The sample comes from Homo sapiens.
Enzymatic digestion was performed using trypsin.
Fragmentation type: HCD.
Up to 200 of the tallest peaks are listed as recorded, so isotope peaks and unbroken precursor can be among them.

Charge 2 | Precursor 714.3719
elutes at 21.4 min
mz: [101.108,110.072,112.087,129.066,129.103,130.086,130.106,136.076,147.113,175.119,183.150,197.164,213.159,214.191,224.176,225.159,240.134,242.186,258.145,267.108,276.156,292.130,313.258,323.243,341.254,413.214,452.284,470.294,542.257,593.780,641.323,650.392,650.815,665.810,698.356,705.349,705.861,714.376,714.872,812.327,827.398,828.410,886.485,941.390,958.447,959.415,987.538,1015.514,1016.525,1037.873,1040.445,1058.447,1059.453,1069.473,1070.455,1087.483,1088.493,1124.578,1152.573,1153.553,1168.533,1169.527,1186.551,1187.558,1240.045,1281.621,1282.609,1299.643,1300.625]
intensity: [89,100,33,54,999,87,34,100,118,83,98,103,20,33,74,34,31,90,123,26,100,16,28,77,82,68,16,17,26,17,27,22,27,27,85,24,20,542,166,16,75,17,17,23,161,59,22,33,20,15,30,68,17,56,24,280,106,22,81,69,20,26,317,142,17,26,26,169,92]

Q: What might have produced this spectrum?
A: {"KLVEMEREHEK": 0.99}

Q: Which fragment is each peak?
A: y1 +K (147.113); y2 +E (276.156); y3 +H (413.214); y4 +E (542.257); y5 +R (698.356); y6 +E (827.398); y7 +M (958.447); y8 +E (1087.483); y9 +V (1186.551); y9++ (593.780); y10 +L (1299.643); b2 +KL (242.186); b3 +V (341.254); b4 +E (470.294); b7 +MER (886.485); b8 +E (1015.514); b9 +H (1152.573); b10 +E (1281.621); b10++ (641.323); y1-H2O (129.103); y1-NH3 (130.086); y2-H2O (258.145); y8-H2O (1069.473); y8-NH3 (1070.455); y9-H2O (1168.533); y9-NH3 (1169.527); y10-NH3 (1282.609); b2-H2O (224.176); b2-NH3 (225.159); b3-H2O (323.243); b4-H2O (452.284); a1 (101.108); a2 (214.191); a3 (313.258); parent-NH3++ (705.861); LV internal (213.159); EH internal (267.108); imm. H (110.072); imm. R-NH3 (112.087); y1-H2O M+1 (130.106); b8 M+1 (1016.525); y8 M+1 (1088.493); y9 M+1 (1187.558)

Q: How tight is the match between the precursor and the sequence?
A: Calculated m/z 714.3692 implies an error of +3.8 ppm.